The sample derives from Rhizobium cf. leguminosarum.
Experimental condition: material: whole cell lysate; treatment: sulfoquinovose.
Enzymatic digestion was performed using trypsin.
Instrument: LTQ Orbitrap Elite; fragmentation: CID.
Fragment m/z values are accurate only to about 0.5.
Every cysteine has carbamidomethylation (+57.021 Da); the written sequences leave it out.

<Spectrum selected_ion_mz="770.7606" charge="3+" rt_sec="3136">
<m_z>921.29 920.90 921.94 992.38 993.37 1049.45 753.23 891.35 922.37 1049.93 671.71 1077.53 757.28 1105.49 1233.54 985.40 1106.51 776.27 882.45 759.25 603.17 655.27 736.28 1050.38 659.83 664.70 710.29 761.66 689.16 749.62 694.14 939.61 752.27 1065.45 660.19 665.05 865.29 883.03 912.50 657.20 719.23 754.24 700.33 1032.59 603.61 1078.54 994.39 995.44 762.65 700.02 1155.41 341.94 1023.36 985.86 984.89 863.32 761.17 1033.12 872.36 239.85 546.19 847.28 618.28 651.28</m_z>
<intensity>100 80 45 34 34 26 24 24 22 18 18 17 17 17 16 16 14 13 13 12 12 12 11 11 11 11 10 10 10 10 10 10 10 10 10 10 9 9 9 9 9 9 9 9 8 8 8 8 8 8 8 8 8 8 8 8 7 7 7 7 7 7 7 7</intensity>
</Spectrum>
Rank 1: VIEKPGKEPVQITDGTALWTK
Conf.: likely
Lower-ranked matches: LVEKPGKEPVQITDGTALWTK (long shot)
The fragments do not clearly separate these candidates.
Observed mass: 2309.260 Da
Identified fragments (first sequence): 603.17 (b11^2) | 618.28 (y5) | 657.20 (y18^3) | 659.83 (b12^2) | 700.02 (y19^3) | 710.29 (b13^2) | 719.23 (y6) | 752.27 (b7) | 776.27 (y7) | 872.36 (y16^2) | 882.45 (b17^2) | 891.35 (y8) | 921.29 (y17^2) | 985.40 (y18^2) | 992.38 (y9) | 1049.45 (y19^2) | 1077.53 (b10) | 1078.54 (b10 13C) | 1105.49 (y10) | 1106.51 (y10 13C) | 1233.54 (y11)